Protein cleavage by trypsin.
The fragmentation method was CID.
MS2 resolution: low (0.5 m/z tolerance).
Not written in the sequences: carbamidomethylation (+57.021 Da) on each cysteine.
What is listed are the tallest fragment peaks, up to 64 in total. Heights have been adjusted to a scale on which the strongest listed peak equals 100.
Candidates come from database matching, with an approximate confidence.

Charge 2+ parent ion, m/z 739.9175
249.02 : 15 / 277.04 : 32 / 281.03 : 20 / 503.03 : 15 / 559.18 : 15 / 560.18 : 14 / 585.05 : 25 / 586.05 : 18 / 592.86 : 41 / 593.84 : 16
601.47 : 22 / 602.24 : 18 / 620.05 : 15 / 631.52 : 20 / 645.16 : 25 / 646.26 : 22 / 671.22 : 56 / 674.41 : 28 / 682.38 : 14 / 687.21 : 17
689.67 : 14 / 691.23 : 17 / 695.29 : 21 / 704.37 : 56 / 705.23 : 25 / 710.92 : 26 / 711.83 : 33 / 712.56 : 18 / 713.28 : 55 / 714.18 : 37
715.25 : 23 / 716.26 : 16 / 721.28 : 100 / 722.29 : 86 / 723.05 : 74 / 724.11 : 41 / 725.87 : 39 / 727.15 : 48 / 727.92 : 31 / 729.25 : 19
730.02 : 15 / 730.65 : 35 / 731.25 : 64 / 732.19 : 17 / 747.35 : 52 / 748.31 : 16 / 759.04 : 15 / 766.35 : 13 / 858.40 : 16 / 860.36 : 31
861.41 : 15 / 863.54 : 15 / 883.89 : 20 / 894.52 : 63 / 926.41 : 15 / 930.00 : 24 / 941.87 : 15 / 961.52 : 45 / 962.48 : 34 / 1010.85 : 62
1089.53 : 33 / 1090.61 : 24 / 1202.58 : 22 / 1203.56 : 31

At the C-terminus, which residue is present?
Lysine, K.

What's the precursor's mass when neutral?
Computed: 1477.820 Da. Method: (m/z − 1.00728) × 2.

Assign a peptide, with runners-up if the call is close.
{"FEIQTLTSWLLK": "99%"}

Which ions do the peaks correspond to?
y6: 747.35
y8: 961.52
precursor-18^2: 730.65
y8 iso1: 962.48
y9: 1089.53
b2: 277.04
y7: 860.36
y9 iso1: 1090.61
y10 or b10-17: 1202.58
y6 iso1: 748.31
a2: 249.02
y4: 559.18
y7 iso1: 861.41

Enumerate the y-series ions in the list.
y4, y6, y7, y8 and y9.

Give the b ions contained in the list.
b2.

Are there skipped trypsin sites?
No site was missed.

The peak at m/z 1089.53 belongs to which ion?
m/z 1089.53: y9, the last 9 residues (QTLTSWLLK), charge 1+.